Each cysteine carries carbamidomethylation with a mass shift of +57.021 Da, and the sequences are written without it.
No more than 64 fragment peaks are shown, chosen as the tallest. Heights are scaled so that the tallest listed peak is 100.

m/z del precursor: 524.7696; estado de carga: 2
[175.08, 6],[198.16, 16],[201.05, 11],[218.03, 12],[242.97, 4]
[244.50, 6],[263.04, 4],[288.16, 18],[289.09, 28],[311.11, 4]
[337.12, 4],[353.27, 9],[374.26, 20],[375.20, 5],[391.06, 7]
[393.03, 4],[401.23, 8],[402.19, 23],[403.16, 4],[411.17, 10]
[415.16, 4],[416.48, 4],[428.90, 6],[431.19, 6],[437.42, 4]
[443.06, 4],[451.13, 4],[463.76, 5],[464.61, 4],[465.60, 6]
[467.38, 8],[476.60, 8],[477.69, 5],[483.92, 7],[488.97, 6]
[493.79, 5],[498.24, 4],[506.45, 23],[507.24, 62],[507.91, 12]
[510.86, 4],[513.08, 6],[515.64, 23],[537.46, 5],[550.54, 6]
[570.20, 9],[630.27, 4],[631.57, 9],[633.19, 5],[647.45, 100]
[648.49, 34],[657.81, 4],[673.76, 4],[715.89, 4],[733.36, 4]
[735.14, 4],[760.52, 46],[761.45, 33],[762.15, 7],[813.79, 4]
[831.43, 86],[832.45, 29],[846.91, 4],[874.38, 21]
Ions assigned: 175.08: y1 | 201.05: b2-NH3 | 218.03: b2 | 288.16: y2 | 289.09: b3 | 401.23: y3 | 402.19: b4 | 403.16: b4 M+1 | 515.64: p-H2O++ | 647.45: y5 | 648.49: y5 M+1 | 733.36: a7 | 760.52: y6 | 831.43: y7 | 832.45: y7 M+1 | 874.38: b8
Interpretation: GCAIDMLLR, probability 99%
Share of listed intensity explained: 54%; Cleavages seen: 6 of 8; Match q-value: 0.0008; Protein: Glyceraldehyde-3-phosphate dehydrogenase, putative (Tb09.211.1370, Q38E18); Position in protein: 254-262; Order not fixed by the main ion series: G1-C2, D5-M6

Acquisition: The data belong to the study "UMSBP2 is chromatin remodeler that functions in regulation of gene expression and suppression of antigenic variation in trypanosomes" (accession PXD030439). The material is from Trypanosoma brucei. The study examines whether the Trypanosoma brucei zinc-finger protein UMSBP2 acts as a chromatin remodeler. Proteins binding UMSBP2 were captured from cell lysate on an affinity column carrying UMSBP2, eluted with high salt, separated by SDS-PAGE, and gel bands were identified by LC-MS/MS. Experimental condition: material: cell lysate; treatment: affinity pull-down with TbUMSBP2 bait; extract: high-salt eluate, SDS-PAGE gel band, tryptic digest. The proteins underwent trypsin digestion. Instrument used: LTQ Orbitrap. Fragmentation used: CID. Low-resolution MS/MS; allow 0.5 m/z on fragment masses.